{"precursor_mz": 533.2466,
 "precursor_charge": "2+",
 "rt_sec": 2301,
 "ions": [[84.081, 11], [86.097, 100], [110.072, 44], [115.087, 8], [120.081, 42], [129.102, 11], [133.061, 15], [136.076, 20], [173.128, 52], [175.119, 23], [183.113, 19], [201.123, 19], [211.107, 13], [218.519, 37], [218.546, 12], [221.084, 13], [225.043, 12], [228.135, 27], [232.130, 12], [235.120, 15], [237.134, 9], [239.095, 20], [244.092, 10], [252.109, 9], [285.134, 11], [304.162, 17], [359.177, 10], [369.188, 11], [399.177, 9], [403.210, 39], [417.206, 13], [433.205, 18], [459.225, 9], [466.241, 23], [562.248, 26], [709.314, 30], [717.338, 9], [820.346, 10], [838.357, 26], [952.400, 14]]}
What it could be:
#1 LNEFEEER [0.99]
Mods: none | Elemental formula: C45H68N12O18 | Error: +1.1 ppm | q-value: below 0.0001 | Observed mass: 1064.479 Da | Order not shown by the fragments: none
Fragment ions:
- imm(L/I), 86.097
- imm(F), 120.081
- y5, 709.314
- b2, 228.135
- y6, 838.357
- y4, 562.248
- y1, 175.119
- y3, 433.205
- y2, 304.162
- y7, 952.400
- b2-NH3, 211.107
- y6-H2O, 820.346
- internal NE, 244.092

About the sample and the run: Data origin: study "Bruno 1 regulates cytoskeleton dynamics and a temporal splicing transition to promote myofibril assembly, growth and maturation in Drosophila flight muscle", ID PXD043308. The sample material stems from Drosophila melanogaster. Recorded for this sample: material: flight muscle. Proteins were subjected to digestion with trypsin. Acquisition: HCD on Q Exactive HF.